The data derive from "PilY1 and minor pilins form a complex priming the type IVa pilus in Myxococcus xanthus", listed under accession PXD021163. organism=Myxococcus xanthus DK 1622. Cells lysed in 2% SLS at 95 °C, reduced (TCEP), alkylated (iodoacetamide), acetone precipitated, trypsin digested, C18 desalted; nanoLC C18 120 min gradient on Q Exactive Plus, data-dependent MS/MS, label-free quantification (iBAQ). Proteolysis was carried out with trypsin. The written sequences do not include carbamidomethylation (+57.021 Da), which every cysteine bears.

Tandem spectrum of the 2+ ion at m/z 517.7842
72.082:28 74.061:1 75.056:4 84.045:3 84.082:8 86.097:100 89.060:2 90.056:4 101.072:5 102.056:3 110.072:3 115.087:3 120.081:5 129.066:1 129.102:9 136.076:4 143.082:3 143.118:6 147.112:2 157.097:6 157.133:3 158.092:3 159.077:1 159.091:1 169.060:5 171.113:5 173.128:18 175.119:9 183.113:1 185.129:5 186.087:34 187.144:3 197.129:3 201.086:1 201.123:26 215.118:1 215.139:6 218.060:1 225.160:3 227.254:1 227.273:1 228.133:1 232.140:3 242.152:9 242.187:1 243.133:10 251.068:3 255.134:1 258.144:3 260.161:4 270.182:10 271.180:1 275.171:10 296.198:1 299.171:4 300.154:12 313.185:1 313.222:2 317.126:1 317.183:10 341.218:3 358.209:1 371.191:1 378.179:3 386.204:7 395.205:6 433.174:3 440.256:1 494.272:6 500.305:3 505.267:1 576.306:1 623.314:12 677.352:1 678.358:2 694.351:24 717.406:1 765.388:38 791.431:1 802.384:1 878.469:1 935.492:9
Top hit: VGIAAEVYGR [99%]
Mods: none
Elemental formula: C46H75N13O14
Precursor error: -1.7 ppm
Bond coverage: 9 of 9
Organism: Myxococcus xanthus
Observed mass: 1033.554 Da
Fragment annotation:
175.12  y1
232.14  y2
395.21  y3
494.27  y4
623.31  y5
694.35  y6
765.39  y7
878.47  y8
935.49  y9
157.10  b2
270.18  b3
341.22  b4
158.09  y1-NH3
378.18  y3-NH3
129.10  a2
242.19  a3
313.22  a4
115.09  int(AA-CO)
143.08  int(AA)
143.12  int(GI-CO)
157.13  int(IA-CO)
171.11  int(GI)
185.13  int(IA)
201.09  int(AE)
242.15  int(GIA)
300.15  int(AEV)
313.19  int(GIAA)
371.19  int(AAEV)
72.08  imm V
84.05  imm E-H2O
86.10  imm L/I
102.06  imm E
136.08  imm Y